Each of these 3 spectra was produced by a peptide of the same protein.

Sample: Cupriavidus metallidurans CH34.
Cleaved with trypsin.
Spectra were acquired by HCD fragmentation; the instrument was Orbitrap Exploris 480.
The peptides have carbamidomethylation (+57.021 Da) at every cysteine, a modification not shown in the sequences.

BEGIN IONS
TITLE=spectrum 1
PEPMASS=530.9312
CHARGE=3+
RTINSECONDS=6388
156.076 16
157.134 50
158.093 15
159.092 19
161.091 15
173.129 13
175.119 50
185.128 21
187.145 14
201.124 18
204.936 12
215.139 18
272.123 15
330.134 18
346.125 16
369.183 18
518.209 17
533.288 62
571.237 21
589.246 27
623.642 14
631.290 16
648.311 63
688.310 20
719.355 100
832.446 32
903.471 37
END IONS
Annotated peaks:
- 175.119: y1
- 533.288: y4
- 648.311: y5
- 719.355: y6
- 832.446: y7
- 903.471: y8
- 518.209: b5
- 589.246: b6
- 688.310: b7
- 158.093: y1-NH3
- 631.290: y5-NH3
- 571.237: b6-H2O
- 161.091: a2
- 157.134: AL-CO internal
- 185.128: AL internal
- 272.123: EAA internal
- 346.125: SEE internal
Leading candidate: TSEEAAVALADNLMR
P(correct): 99%

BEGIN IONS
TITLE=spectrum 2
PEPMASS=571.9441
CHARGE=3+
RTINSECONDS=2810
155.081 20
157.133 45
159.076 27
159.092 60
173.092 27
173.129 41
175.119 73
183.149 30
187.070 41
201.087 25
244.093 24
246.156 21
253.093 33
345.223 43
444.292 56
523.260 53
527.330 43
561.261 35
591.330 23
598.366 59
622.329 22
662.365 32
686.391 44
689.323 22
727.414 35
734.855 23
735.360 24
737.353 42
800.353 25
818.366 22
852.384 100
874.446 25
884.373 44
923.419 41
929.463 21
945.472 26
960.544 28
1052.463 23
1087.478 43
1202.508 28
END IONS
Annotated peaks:
- 175.119: y1
- 246.156: y2
- 345.223: y3
- 444.292: y4
- 591.330: y5
- 662.365: y6
- 155.081: b2
- 523.260: b5
- 622.329: b6
- 737.353: b7
- 852.384: b8
- 923.419: b9
- 1052.463: b10
- 527.330: y5-CH4SO
- 598.366: y6-CH4SO
- 727.414: y7-CH4SO
Leading candidate: GPRPDVDDAEAM[Oxidation]VVAR
P(correct): 99%

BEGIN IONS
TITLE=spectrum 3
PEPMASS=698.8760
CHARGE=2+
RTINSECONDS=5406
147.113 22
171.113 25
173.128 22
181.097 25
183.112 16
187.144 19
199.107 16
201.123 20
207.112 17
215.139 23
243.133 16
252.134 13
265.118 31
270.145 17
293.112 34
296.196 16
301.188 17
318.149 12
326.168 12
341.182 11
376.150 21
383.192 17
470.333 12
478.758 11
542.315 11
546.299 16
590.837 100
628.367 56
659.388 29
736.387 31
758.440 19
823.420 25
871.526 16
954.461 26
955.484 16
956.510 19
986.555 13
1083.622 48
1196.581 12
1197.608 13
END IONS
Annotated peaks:
- 546.299: y5
- 659.388: y6
- 758.440: y7
- 871.526: y8
- 986.555: y9
- 1083.622: y10
- 542.315: y10 2+
- 590.837: y11 2+
- 326.168: PDL internal
Leading candidate: DTPPDLVLSGINR
P(correct): 99%
Probable co-eluting peptide: VTLEMSPYDLTK [z=2] - y1 147.113, b2 201.123, y6 736.387, y7 823.420, y8 954.461, y10 1196.581

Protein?
5'-nucleotidase SurE (surE, Q1LG39).

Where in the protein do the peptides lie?
DTPPDLVLSGINR (88-100), GPRPDVDDAEAMVVAR (216-231), TSEEAAVALADNLMR (244-258).

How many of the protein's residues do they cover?
The peptides include 44 of the 259 residues of the protein (17%).